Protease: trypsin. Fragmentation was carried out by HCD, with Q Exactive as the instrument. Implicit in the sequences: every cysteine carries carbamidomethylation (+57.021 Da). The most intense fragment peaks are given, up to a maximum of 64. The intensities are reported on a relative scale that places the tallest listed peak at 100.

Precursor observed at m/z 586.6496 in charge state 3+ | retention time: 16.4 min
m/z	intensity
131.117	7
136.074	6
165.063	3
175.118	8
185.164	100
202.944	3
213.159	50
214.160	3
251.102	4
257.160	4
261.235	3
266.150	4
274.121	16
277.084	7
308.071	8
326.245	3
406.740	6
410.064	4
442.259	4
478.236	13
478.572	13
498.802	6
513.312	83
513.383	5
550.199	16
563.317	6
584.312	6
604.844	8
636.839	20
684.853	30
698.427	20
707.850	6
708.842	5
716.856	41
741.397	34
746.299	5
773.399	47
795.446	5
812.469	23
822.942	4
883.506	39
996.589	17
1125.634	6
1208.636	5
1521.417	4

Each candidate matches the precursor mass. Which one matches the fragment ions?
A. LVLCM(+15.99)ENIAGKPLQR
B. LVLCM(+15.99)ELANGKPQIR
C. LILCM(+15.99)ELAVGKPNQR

(B)

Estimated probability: 0.99
Peaks accounted for: 175.118 (y1), 513.312 (y4), 257.160 (y4^2+), 698.427 (y6), 812.469 (y7), 406.740 (y7^2+), 883.506 (y8), 442.259 (y8^2+), 996.589 (y9), 498.802 (y9^2+), 1125.634 (y10), 563.317 (y10^2+), 636.839 (y11^2+), 716.856 (y12^2+), 478.236 (y12^3+), 773.399 (y13^2+), 822.942 (y14^2+), 213.159 (b2), 326.245 (b3), 795.446 (y7-17), 604.844 (y11-64^2+), 684.853 (y12-64^2+), 707.850 (y12-18^2+), 741.397 (y13-64^2+), 185.164 (a2), 274.121 (internal LC), 277.084 (internal M(+15.99)E), 308.071 (internal CM(+15.99)), 550.199 (internal LCM(+15.99)E), 478.572 (y12^3+ iso1)